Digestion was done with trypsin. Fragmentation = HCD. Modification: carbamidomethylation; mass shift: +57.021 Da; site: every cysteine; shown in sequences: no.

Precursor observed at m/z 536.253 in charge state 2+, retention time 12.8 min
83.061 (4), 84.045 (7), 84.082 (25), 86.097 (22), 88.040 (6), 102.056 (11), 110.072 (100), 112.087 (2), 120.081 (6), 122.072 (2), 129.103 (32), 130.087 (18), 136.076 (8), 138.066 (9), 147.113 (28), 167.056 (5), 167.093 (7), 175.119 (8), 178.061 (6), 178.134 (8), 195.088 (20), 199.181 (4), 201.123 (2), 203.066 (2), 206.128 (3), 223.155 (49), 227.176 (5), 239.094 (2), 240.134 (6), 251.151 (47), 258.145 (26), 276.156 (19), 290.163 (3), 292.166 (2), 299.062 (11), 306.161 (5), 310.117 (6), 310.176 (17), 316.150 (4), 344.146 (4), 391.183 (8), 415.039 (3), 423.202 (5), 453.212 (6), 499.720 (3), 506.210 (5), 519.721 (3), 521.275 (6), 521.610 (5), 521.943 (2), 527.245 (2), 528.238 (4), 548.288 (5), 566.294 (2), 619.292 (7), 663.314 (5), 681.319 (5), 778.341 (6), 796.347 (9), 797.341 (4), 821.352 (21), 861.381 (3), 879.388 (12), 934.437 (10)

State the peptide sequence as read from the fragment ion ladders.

The precursor sits at m/z 536.253 with charge 2+, so the neutral mass is 1070.491 Da.

Here is the y series, read from the C-terminus and starting from water plus a proton (19.018):
y1 147.113: +128.095 = K
y2 276.156: +129.043 = E
y3 391.183: +115.027 = D
y4 506.210: +115.027 = D
y5 619.292: +113.082 = L/I
y7 821.352: +202.060 = perhaps A + M, or D + S (order unknown)
y8 934.437: +113.085 = L/I
Intact peptide (MH+) less the final y ion: 137.06 = H

The b-ion series, read from the N-terminus, with a start of 1.007 (one proton):
b2 251.151: +250.144 = perhaps H + L/I (order unknown)
b4 453.212: +202.061 = perhaps A + M, or D + S (order unknown)
b5 566.294: +113.082 = L/I
b6 681.319: +115.025 = D
b7 796.347: +115.028 = D
Last b ion to MH+ minus water: 257.14 = perhaps E + K, or R + T (order unknown)

Putting the steps together: HL[202.061 Da]LDDEK. This is not a full sequence. L is written for L/I.

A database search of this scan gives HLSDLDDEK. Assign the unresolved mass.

- SD: calculated 202.059, observed 202.061
Calculated mass 1070.488 Da; observed 1070.491 Da.

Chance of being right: 99%
Peak annotations:
84.05,imm. E-H2O
84.08,imm. K-NH3
86.10,imm. L/I
88.04,imm. D
102.06,imm. E
110.07,imm. H
129.10,y1-H2O
130.09,y1-NH3
147.11,y1
201.12,internal LS
203.07,internal SD
223.16,a2
251.15,b2
258.15,y2-H2O
276.16,y2
316.15,internal LSD
344.15,internal DLD
391.18,y3
453.21,b4
506.21,y4
527.25,precursor-H2O²⁺
548.29,b5-H2O
566.29,b5
619.29,y5
663.31,b6-H2O
681.32,b6
778.34,b7-H2O
796.35,b7
821.35,y7
934.44,y8